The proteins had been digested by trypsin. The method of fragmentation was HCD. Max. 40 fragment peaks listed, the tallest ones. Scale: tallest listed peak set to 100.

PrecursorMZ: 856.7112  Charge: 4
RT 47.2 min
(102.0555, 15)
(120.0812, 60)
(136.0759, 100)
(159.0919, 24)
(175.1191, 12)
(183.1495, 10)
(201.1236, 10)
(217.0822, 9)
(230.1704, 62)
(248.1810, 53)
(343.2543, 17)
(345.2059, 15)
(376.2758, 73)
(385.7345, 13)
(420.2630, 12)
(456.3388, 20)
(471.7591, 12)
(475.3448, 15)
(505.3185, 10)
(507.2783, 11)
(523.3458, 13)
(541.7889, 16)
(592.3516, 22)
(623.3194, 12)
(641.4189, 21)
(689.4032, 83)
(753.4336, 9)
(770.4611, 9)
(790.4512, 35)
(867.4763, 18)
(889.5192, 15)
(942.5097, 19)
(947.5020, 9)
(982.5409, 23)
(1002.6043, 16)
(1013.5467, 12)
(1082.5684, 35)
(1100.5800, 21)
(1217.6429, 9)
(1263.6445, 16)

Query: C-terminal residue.
It is lysine (K).

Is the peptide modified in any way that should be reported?
Yes. To be listed: a TMT 6/10/11-plex tag on the N-terminus and a TMT 6/10/11-plex tag on K28.

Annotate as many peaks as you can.
imm(Y) (136.0759), y4 (689.4032), y1 (376.2758), tag ion (230.1704), b9-H2O (1082.5684), y5 (790.4512), imm(W) (159.0919), y3 (592.3516), b4 (641.4189), b9 (1100.5800), b2 (456.3388), b7 (942.5097), b1 (343.2543), b10 (1263.6445), y7 (1002.6043), y6 (889.5192), imm(E) (102.0555), y4++ (345.2059), b8 (1013.5467), y2 (505.3185), int(IS) (201.1236), int(SE) (217.0822), b5 (770.4611), b5-NH3 (753.4336)

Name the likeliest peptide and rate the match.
{"(+229.16)-ILGQEGDASYLASEISTWDGVIVTPSEK(+229.16)": "strong"}

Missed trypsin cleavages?
Zero.

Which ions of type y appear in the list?
y1, y2, y3, y4, y5, y6 and y7.

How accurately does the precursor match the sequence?
Compared with the calculated m/z (856.7038), the error amounts to +8.6 ppm.